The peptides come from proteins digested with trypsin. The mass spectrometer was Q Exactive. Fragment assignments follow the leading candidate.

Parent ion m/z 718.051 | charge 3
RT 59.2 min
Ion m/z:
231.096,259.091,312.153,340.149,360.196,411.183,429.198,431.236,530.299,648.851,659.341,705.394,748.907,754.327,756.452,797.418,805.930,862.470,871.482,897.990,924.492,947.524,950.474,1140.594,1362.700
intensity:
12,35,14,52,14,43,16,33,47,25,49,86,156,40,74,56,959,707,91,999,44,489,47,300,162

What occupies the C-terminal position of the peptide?
It is arginine (R).

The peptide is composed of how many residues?
21 residues in total.

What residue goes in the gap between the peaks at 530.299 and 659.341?
Delta = 129.042; match: glutamate (E) (residue mass 129.043).

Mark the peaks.
m/z 360.20: y_4
m/z 431.24: y_5
m/z 530.30: y_6
m/z 659.34: y_7
m/z 871.48: y_9
m/z 1140.59: y_12
m/z 648.85: y_13++
m/z 705.39: y_14++
m/z 748.91: y_15++
m/z 805.93: y_16++
m/z 862.47: y_17++
m/z 897.99: y_18++
m/z 947.52: y_19++
m/z 259.09: b_2
m/z 429.20: b_4
m/z 797.42: y_16-NH3++
m/z 340.15: b_3-H2O
m/z 411.18: b_4-H2O
m/z 1362.70: b_13-H2O
m/z 231.10: a_2

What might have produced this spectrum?
1. EEVAINSLRPGDVIEVAAGGR (prob. 99%)

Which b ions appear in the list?
b2 and b4.

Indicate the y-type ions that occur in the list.
y4, y5, y6, y7, y9, y12, y13, y14, y15, y16, y17, y18 and y19.

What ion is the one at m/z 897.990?
The peak at m/z 897.990 is the ion y_18++, which here means the last 18 residues (AINSLRPGDVIEVAAGGR), charge 2+.

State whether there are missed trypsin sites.
None present.